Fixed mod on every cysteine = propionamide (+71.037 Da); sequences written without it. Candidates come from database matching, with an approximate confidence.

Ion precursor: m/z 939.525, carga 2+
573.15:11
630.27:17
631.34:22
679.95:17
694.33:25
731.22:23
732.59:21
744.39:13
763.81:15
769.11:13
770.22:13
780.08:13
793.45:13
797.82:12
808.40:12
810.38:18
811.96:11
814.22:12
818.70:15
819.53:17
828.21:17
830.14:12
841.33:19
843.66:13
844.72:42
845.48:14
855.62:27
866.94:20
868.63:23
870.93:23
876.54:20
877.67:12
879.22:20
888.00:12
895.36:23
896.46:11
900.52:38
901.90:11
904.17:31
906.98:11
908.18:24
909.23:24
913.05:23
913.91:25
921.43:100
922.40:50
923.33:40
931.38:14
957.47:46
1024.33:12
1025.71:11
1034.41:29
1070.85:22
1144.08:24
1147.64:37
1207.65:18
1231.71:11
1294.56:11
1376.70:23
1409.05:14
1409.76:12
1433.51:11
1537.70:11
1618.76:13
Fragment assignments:
y6+	573.15
y7+	630.27
y8+	731.22
b7+	808.40
y9+	844.72
b8+	921.43
b8+ 13C	922.40
y10+	957.47
b9+	1034.41
b10+	1147.64
y12+	1207.65
b11-NH3+	1231.71
y13+	1294.56
b13+	1376.70
y15+	1537.70
Sequence: IQVENSHIILTGAGALNK (prob. 0.50) or IQVENSHLILTGAGALNK (prob. 0.50)
Mass alone cannot separate the I and L versions.

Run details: Sample species: Mus musculus. Protein digestion was performed with trypsin. Instrument of acquisition: LTQ Orbitrap Velos. Expect fragment mass errors of up to 0.5 m/z.